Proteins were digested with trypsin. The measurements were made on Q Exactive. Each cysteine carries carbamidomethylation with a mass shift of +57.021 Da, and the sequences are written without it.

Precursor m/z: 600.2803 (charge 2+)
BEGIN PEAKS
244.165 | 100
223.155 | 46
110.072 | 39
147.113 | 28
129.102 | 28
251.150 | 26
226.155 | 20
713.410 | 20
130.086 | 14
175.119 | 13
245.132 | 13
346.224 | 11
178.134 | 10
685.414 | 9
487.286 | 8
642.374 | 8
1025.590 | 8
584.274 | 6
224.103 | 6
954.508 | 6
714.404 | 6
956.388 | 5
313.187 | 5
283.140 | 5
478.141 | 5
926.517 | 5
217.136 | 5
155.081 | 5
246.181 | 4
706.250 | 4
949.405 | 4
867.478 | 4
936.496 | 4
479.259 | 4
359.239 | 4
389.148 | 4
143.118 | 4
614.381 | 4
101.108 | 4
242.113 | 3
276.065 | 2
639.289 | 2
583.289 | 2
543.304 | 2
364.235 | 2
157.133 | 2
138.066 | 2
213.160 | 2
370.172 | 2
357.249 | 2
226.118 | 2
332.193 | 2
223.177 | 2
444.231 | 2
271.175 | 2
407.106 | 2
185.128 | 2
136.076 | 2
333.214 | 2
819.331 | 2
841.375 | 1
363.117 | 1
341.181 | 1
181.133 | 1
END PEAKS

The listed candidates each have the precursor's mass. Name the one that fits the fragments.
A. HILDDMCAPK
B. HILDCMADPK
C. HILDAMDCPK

Candidate B.

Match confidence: 99%
Marked peaks: imm K 101.108, imm H 110.072, y1-H2O 129.102, y1-NH3 130.086, y1 147.113, a2 223.155, y2-H2O 226.155, y2 244.165, b2 251.150, int DC 276.065, y3-H2O 341.181, b3-H2O 346.224, int CMA 363.117, b3 364.235, int LDC 389.148, int DCM 407.106, int DCMA 478.141, b4 479.259, b5 639.289, b7 841.375, y8 949.405, b8 956.388